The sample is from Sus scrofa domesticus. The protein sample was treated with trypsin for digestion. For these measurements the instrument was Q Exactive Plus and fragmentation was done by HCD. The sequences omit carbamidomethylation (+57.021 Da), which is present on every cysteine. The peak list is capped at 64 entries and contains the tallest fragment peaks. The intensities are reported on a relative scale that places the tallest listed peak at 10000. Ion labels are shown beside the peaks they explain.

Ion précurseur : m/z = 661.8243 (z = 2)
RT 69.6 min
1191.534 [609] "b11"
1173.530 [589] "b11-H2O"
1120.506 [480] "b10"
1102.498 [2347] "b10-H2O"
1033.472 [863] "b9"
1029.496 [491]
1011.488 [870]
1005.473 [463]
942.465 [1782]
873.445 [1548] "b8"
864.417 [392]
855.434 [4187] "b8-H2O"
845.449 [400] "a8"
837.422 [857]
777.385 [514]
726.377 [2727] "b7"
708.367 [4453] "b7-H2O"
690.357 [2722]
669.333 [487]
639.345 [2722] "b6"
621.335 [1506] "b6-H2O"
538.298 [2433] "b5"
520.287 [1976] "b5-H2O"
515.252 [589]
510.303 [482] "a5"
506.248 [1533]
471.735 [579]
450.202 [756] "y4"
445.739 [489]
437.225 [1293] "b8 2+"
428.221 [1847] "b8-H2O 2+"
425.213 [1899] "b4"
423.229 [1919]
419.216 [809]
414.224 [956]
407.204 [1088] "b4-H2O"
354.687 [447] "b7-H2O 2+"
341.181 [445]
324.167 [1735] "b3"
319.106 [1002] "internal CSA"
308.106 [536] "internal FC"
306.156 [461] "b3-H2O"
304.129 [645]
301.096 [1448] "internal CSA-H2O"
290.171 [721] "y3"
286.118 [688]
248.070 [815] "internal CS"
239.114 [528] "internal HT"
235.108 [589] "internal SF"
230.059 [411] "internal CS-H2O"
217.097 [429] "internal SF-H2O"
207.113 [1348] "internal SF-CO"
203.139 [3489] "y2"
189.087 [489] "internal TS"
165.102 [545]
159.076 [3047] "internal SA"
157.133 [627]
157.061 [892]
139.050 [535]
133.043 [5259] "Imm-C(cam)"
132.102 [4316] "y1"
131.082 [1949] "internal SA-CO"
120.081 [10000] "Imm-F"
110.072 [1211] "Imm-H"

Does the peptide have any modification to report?
No modification to report.

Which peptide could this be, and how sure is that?
* SVHTLTSFCSAL (confidence 99%)

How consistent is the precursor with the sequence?
Calc. m/z 661.8241, error +0.3 ppm.

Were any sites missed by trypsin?
Missed cleavages: none.